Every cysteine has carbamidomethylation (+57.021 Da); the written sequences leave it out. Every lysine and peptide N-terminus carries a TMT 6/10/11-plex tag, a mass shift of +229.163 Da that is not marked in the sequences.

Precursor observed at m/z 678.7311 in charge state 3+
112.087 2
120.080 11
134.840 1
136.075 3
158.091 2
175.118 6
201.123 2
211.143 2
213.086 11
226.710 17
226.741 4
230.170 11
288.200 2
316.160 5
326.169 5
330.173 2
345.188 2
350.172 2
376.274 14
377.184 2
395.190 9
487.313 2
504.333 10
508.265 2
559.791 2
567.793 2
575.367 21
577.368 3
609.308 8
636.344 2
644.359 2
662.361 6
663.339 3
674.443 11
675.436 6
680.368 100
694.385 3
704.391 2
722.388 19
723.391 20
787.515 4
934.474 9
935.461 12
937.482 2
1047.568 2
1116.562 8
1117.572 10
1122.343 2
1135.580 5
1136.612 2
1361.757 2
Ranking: {"DYTLPDLSLLVAQK": "99%"}
PTMs: only the fixed ones | Calculated mass: 2033.1814 Da | Error: -4.9 ppm | Explained intensity: 38% | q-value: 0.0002 | Measured neutral mass: 2033.171 Da
Fragment assignments:
m/z 575.367: y_3+
m/z 722.388: b_4+
m/z 376.274: y_1+
m/z 230.170: whole tag
m/z 674.443: y_4+
m/z 504.333: y_2+
m/z 1117.572: b_8-H2O+ isotope
m/z 934.474: b_6+
m/z 609.308: b_3+
m/z 1116.562: b_8-H2O+
m/z 675.436: y_4+ isotope
m/z 326.169: internal-LPD
m/z 787.515: y_5+
m/z 136.075: imm Y
m/z 487.313: y_2-NH3+
m/z 704.391: b_4-H2O+
m/z 288.200: y_3++
m/z 1047.568: b_7+
m/z 345.188: b_1+
m/z 508.265: b_2+

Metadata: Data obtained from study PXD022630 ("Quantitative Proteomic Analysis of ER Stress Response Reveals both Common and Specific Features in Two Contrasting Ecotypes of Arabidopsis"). Species: Arabidopsis thaliana. Sample conditions: material: whole seedlings. enzyme=trypsin. Setup: Q Exactive, HCD.